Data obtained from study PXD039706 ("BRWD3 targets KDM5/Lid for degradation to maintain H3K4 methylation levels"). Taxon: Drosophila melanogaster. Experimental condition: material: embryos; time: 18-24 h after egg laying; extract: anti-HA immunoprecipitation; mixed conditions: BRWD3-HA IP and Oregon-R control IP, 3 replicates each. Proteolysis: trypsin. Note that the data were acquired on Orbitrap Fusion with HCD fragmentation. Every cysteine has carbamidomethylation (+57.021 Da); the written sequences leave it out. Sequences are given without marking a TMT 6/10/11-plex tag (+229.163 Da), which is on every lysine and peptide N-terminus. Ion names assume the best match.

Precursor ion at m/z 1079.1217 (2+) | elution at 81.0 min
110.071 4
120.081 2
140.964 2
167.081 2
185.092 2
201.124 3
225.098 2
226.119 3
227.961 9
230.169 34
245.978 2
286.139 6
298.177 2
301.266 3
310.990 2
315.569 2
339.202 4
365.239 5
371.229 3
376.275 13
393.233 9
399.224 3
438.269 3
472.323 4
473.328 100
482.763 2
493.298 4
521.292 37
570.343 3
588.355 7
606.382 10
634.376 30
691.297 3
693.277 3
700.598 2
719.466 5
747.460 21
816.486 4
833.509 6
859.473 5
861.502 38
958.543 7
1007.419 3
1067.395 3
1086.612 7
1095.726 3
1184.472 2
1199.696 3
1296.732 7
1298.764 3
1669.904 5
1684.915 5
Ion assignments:
ion	m/z
y1 +K	376.28
y2 +P	473.33
y3 +D	588.36
y6 +GVD	859.47
y11	1296.73
b1 +Y	393.23
b2 +Q	521.29
b3 +I	634.38
b4 +L	747.46
b5 +N	861.50
b8 +PAG	1086.61
b9 +I	1199.70
b10 +V	1298.76
b14	1684.92
y3-H2O	570.34
a1	365.24
a2	493.30
a3	606.38
a4	719.47
a5	833.51
int PAG	226.12
int PAGI	339.20
int ILNP	438.27
intact tag	230.17
Suggested sequence: YQILNPAGIVGVDDPK, very high
Molecular formula: C93[13C]8H163N21[15N]2O28; Precursor mass error: +1.9 ppm; Matched intensity: 80%; Residues whose order the peaks leave open: P6-G8, G11-D13